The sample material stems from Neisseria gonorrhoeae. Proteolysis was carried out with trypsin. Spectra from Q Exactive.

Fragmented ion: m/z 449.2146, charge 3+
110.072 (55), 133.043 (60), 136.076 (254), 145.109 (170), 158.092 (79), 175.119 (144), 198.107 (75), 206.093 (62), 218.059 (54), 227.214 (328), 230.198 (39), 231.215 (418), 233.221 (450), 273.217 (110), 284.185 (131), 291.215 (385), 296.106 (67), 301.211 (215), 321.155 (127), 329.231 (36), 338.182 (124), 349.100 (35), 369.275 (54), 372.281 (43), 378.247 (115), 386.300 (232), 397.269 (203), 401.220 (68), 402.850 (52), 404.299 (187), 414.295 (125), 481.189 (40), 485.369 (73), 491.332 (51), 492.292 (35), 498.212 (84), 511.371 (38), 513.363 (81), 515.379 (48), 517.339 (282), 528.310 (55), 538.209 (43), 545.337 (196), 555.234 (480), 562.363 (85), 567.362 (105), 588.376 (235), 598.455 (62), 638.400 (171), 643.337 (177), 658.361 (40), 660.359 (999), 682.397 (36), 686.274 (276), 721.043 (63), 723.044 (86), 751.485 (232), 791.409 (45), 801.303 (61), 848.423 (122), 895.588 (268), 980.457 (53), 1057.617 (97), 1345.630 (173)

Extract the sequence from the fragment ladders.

Given a precursor m/z of 449.2146 and a charge of 3+, the neutral mass equals 1344.622 Da.

y ladder from the C-terminus, baseline water + proton = 19.018:
y1 175.119: +156.101 = R
y2 338.182: +163.063 = Y
y3 498.212: +160.030 = C(+57.02)
y4 555.234: +57.022 = G
y5 686.274: +131.040 = M
y6 801.303: +115.029 = D
From the last y ion to the whole peptide (MH+): 544.33 = residues not identified by this step

b ions in order from the N-terminus, measured from a proton (1.007):
b1 301.211: +300.204 = R with the terminal +144.10
b2 414.295: +113.084 = L/I
b3 545.337: +131.042 = M
b4 660.359: +115.022 = D
b5 791.409: +131.050 = M
b6 848.423: +57.014 = G
Remaining mass between the last b ion and MH+ - H2O: 479.20 = residues not identified by this step

The matched sequence, [+144.1021]-RLMDMGC[+57.0215]YR, has a theoretical mass of 1344.622 Da. Telling L from I takes more than these masses.

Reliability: 0.99
Ions assigned: {"133.043": "immonium C(cam)", "136.076": "immonium Y", "145.109": "tag ion", "158.092": "y1-17", "175.119": "y1", "218.059": "internal GC[+57.0215]", "273.217": "a1", "301.211": "b1", "321.155": "y2-17", "338.182": "y2", "349.100": "internal MGC[+57.0215]", "386.300": "a2", "397.269": "b2-17", "414.295": "b2", "481.189": "y3-17", "498.212": "y3", "517.339": "a3", "528.310": "b3-17", "538.209": "y4-17", "545.337": "b3", "555.234": "y4", "643.337": "b4-17", "660.359": "b4", "686.274": "y5", "791.409": "b5", "801.303": "y6", "848.423": "b6", "1345.630": "precursor"}